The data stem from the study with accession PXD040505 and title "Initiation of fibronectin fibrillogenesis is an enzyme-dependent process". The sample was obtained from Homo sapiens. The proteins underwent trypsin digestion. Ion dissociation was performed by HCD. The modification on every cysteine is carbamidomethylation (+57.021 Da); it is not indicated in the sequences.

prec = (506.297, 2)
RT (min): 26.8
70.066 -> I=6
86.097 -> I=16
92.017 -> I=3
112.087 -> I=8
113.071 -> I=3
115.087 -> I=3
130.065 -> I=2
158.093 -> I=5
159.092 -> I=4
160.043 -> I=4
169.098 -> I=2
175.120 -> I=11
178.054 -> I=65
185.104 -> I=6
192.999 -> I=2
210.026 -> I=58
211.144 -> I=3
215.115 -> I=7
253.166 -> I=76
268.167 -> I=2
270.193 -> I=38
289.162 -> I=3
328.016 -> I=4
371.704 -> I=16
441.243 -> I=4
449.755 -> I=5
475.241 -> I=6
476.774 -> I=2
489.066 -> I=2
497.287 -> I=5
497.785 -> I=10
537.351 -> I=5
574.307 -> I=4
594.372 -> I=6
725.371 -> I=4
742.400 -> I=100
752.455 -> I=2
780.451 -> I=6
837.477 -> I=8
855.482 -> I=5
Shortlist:
1) IRPAVGWGR (prob. 99%)
Elemental formula: C46H74N16O10
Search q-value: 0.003
From protein: Lysyl oxidase homolog 3 (LOXL3, P58215)
Neutral mass: 1010.579 Da
Order not shown by the fragments: P3-A4
Fragment matches: 175.120 y1 +R, 475.241 y4 +GWG, 574.307 y5 +V, 742.400 y7 +PA, 371.704 y7 2+, 449.755 y8 2+ +R, 270.193 b2 +IR, 537.351 b5 +PAV, 594.372 b6 +G, 780.451 b7 +W, 837.477 b8 +G, 158.093 y1-NH3, 215.115 y2-NH3, 725.371 y7-NH3, 441.243 y8-NH3 2+, 253.166 b2-NH3, 752.455 a7, 497.287 precursor-H2O 2+, 497.785 precursor-NH3 2+, 169.098 int. PA, 268.167 int. PAV, 70.066 P immonium, 86.097 L/I immonium, 112.087 R-NH3 immonium, 159.092 W immonium